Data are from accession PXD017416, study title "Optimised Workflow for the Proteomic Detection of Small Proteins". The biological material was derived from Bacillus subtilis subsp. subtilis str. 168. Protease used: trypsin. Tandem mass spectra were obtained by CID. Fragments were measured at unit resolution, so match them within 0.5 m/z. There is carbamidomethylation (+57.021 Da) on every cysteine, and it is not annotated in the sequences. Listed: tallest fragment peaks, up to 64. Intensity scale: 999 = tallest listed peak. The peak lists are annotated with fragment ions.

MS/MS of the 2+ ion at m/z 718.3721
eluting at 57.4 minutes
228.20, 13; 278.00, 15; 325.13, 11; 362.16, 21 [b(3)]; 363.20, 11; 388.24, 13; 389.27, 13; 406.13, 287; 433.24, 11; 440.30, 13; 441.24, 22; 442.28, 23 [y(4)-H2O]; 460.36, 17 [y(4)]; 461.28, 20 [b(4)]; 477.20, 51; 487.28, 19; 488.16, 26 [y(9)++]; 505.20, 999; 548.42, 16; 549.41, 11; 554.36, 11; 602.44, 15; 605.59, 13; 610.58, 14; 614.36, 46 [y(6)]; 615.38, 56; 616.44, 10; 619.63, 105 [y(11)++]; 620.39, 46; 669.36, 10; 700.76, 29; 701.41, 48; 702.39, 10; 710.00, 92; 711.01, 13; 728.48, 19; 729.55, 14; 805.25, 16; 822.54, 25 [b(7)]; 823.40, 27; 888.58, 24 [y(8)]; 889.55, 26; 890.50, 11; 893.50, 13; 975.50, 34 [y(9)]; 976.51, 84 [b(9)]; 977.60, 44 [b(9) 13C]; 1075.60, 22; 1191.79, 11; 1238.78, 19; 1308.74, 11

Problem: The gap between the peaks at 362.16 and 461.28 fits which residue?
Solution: That is a gap of 99.12, so it matches valine (V) (residue mass 99.07).

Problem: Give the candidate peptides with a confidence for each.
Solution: VVYVSCNPGTLAR
Confidence in the match: near certain, 99%